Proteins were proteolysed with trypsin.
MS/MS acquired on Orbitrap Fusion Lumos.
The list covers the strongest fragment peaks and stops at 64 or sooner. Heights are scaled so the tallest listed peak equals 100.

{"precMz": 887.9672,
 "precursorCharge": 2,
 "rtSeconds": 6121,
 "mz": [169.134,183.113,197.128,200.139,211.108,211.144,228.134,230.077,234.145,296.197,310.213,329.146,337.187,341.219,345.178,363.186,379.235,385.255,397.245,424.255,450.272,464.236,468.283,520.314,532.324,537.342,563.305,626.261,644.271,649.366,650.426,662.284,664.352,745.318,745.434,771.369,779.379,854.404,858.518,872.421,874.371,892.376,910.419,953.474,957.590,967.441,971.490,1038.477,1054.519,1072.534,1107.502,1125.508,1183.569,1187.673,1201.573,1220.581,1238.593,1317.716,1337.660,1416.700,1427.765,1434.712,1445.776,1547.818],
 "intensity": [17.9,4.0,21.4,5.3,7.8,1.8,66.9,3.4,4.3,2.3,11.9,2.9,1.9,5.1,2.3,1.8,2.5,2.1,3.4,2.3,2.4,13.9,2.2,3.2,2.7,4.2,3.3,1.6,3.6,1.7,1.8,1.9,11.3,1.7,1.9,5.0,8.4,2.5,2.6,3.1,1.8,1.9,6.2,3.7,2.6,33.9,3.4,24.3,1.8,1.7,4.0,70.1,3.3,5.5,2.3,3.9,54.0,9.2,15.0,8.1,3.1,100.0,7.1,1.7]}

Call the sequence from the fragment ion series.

The 2+ precursor ion, m/z 887.9672, has neutral mass 1773.920 Da.

The y series goes from the C-terminus, and its starting value is water plus a proton (19.018):
y2 234.145: +215.127 = a gap consistent with K + S
y3 363.186: +129.041 = E
y4 464.236: +101.050 = T
y5 563.305: +99.069 = V
y6 664.352: +101.047 = T
y7 779.379: +115.027 = D
y8 910.419: +131.040 = M
y9 967.441: +57.022 = G
y10 1038.477: +71.036 = A
y11 1125.508: +87.031 = S
y12 1238.593: +113.085 = L/I
y13 1337.660: +99.067 = V
y14 1434.712: +97.052 = P
Remainder from the last y ion to MH+: 340.22 = an unassigned stretch

b ions, from the N-terminus, starting at a proton (1.007):
b2 228.134: +227.127 = a gap consistent with A + R, or L/I + N, or Q + V
b3 341.219: +113.085 = L/I
b5 537.342: +196.123 = a gap consistent with P + V
b6 650.426: +113.084 = L/I

Sequence with mass gaps: [227.127]LPVLSAGMDTVTE[215.127]. Read L as L or I.

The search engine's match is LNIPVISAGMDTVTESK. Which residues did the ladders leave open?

The gap of 227.127 is LN, calculated 227.127.
The gap of 215.127 is SK, calculated 215.127.
The peptide's calculated mass is 1773.918 Da.

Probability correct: 0.99
Annotation: 1434.71 is y14, 1125.51 is y11, 228.13 is b2, 1238.59 is y12, 967.44 is y9, 1038.48 is y10, 197.13 is internal-PV, 169.13 is internal-PV-CO, 1337.66 is y13, 464.24 is y4, 310.21 is internal-IPV, 664.35 is y6, 779.38 is y7, 1416.70 is y14-H2O, 211.11 is b2-NH3, 910.42 is y8, 200.14 is a2, 341.22 is b3, 234.15 is y2, 537.34 is b5, 1107.50 is y11-H2O, 1220.58 is y12-H2O, 397.25 is internal-PVIS, 563.31 is y5, 520.31 is b5-NH3, 424.26 is internal-NIPV, 345.18 is y3-H2O, 468.28 is internal-PVISA, 363.19 is y3, 211.14 is internal-IP, 650.43 is b6
Probably co-isolated: NDVQETEVINVFPIR (2+), giving 230.08 is b2, 329.15 is b3, 385.26 is y3, 532.32 is y4, 745.43 is y6, 858.52 is y7, 957.59 is y8, 1187.67 is y10